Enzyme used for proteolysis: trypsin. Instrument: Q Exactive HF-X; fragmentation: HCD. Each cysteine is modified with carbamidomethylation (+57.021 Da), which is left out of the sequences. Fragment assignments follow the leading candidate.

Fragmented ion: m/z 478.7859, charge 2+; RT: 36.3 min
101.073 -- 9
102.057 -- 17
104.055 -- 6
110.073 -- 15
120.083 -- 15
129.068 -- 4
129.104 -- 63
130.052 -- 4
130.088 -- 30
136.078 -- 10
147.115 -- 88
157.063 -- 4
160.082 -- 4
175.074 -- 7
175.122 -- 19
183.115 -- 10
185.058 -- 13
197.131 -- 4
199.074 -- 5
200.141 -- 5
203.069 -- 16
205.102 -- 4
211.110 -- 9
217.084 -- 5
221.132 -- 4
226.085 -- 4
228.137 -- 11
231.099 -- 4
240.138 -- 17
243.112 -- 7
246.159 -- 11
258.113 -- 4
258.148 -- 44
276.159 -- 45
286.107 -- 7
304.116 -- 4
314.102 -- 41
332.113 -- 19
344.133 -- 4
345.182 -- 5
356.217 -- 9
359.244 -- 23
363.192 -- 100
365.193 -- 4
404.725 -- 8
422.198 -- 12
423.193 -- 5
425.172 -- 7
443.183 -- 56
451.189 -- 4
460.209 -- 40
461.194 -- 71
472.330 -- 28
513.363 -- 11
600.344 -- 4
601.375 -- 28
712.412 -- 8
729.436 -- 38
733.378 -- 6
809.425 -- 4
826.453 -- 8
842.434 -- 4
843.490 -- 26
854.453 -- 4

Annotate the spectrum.
729.436 y(6); 601.375 y(5); 472.330 y(4); 359.244 y(3); 175.122 y(1); 102.057 E immonium; 228.137 b(2); 246.159 y(2); 101.073 Q immonium; 211.110 b(2)-NH3; 356.217 y(6)-H2O++; 826.453 y(7)-NH3; 712.412 y(6)-NH3; 200.141 a(2)

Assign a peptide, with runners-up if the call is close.
- INQEILAR | 99%

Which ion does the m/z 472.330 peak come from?
Peak m/z 472.330 -> y(4): the last 4 residues (ILAR), charge 1+.